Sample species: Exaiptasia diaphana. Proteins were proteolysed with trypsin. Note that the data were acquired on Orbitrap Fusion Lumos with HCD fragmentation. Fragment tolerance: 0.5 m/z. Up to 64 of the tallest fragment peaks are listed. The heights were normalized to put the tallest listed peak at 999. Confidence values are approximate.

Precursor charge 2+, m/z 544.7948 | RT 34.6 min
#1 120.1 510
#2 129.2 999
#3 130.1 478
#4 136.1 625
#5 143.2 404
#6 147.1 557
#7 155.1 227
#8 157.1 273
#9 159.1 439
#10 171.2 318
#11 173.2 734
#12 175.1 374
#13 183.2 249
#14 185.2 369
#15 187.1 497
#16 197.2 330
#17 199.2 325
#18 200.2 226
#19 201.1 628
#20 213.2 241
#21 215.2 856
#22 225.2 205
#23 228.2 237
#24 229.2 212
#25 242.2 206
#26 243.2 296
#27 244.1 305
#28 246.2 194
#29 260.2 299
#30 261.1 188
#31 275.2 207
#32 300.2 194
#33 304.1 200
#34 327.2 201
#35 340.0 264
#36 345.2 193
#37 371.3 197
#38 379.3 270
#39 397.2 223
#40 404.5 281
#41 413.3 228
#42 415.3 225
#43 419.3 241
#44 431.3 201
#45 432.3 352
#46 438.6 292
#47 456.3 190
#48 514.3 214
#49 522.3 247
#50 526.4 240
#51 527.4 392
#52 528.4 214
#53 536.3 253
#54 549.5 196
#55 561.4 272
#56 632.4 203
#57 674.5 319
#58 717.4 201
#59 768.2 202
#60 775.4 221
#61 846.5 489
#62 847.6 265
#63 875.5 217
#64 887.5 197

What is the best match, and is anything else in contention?
1. EIATLEGDIK: 0.99

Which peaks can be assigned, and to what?
* 129.2 = y(1)-H2O
* 215.2 = a(2)
* 147.1 = y(1)
* 846.5 = y(8)
* 432.3 = y(4)
* 674.5 = y(6)
* 260.2 = y(2)
* 243.2 = b(2)
* 561.4 = y(5)
* 847.6 = y(8) isotope
* 415.3 = b(4)
* 397.2 = b(4)-H2O
* 775.4 = y(7)
* 242.2 = y(2)-H2O
* 225.2 = b(2)-H2O